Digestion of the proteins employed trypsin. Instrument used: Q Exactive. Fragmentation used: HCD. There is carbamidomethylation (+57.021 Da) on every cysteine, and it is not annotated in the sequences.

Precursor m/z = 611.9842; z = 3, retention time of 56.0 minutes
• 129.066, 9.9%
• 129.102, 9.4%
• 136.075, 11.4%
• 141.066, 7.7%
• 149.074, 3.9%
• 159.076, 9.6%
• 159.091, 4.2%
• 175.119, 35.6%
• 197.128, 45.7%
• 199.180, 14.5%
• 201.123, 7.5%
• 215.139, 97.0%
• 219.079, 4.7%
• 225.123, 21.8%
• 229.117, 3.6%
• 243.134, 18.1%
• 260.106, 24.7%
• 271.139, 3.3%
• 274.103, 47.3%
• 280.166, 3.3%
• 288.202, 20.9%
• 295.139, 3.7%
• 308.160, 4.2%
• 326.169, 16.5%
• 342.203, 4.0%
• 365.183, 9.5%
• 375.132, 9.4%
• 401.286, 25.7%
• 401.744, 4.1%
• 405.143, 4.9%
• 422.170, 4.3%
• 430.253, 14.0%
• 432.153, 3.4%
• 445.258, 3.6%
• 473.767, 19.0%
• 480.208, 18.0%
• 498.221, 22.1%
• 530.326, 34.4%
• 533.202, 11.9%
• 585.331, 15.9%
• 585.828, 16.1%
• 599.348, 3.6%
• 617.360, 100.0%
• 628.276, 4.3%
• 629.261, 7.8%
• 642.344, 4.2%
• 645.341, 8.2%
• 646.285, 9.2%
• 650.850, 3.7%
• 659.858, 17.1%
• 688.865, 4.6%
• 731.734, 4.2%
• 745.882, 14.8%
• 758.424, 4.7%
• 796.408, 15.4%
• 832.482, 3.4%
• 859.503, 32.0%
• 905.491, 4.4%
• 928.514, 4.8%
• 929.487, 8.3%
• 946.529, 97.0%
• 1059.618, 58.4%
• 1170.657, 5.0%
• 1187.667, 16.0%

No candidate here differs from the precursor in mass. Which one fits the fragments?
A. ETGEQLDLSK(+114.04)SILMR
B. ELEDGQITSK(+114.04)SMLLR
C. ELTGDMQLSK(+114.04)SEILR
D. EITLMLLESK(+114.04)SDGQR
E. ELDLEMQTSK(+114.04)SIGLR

The answer is C, ELTGDMQLSK(+114.04)SEILR.

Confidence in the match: secure
What each peak is:
141.07,internal TG-H2O
159.08,internal TG
175.12,y1
201.12,internal LS
215.14,a2
225.12,b2-H2O
243.13,b2
260.11,internal MQ
274.10,internal TGD
288.20,y2
326.17,b3-H2O
375.13,internal DMQ
401.29,y3
405.14,internal TGDM
430.25,y6^2
432.15,internal GDMQ
473.77,y7^2
498.22,b5-H2O
530.33,y4
585.33,y9-H2O^2
585.83,y9-NH3^2
599.35,y5-H2O
617.36,y5
629.26,b6-H2O
650.85,y10-H2O^2
659.86,y10^2
745.88,y12^2
796.41,y13^2
859.50,y6
928.51,y7-H2O
946.53,y7
1059.62,y8
1170.66,y9-NH3
1187.67,y9